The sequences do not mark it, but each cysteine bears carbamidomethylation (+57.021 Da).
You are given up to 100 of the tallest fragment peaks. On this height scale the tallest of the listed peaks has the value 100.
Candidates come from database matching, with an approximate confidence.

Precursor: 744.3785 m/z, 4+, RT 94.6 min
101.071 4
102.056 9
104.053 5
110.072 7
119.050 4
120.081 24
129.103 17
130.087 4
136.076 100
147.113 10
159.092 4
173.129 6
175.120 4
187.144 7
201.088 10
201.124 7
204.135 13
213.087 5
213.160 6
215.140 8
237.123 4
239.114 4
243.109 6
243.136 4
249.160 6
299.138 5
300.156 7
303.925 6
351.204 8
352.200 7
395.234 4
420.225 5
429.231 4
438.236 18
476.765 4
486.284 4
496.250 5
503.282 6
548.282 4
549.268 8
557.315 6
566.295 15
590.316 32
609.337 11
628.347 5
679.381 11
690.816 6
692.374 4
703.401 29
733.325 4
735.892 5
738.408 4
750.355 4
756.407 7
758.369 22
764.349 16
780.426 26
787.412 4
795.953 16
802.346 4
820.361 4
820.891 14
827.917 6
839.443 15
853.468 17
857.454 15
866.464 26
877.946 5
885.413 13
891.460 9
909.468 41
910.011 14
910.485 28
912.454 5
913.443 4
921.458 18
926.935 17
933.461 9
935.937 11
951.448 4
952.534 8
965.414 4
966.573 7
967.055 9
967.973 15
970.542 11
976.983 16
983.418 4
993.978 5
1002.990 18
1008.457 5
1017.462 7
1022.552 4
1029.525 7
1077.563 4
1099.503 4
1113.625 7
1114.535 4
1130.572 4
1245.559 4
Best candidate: LTHSGIFTLYSYRDPNSIETLQSFGK (confidence 99%)
Elemental formula: C135H204N34O42
Monoisotopic mass: 2973.4872 Da
Precursor mass error: -0.8 ppm
Intensity explained: 55%
Source protein: Presequence protease, mitochondrial (Pitrm1, Q8K411)
Species: Mus musculus
Measured neutral mass: 2973.485 Da
Peaks accounted for:
- 101.071: immonium Q
- 102.056: immonium E
- 110.072: immonium H
- 120.081: immonium F
- 129.103: y1-H2O
- 130.087: y1-NH3
- 136.076: immonium Y
- 147.113: y1
- 173.129: internal SI-CO
- 187.144: a2
- 201.124: internal SI
- 204.135: y2
- 213.087: internal DP
- 215.140: b2
- 239.114: internal TH
- 243.136: internal IE
- 299.138: internal PNS
- 351.204: y3
- 352.200: b3
- 420.225: y4-H2O
- 429.231: b8^2+
- 438.236: y4
- 476.765: b9-H2O^2+
- 496.250: b5
- 548.282: y5-H2O
- 549.268: y5-NH3
- 566.295: y5
- 609.337: b6
- 679.381: y6
- 756.407: b7
- 780.426: y7
- 787.412: y14-H2O^2+
- 827.917: b14^2+
- 839.443: b8-H2O
- 857.454: b8
- 877.946: y15^2+
- 891.460: y8-H2O
- 909.468: y8
- 912.454: y16-H2O^2+
- 921.458: y16^2+
- 933.461: b16^2+
- 952.534: b9-H2O
- 967.973: b17-H2O^2+
- 970.542: b9
- 976.983: b17^2+
- 993.978: y17-H2O^2+
- 1002.990: y17^2+
- 1022.552: y9

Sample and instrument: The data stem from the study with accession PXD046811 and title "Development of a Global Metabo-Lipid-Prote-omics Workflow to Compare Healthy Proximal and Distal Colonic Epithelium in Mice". The sample originates from Mus musculus. The protease used was trypsin. The instrument in this experiment was Q Exactive HF-X; ions were fragmented by HCD.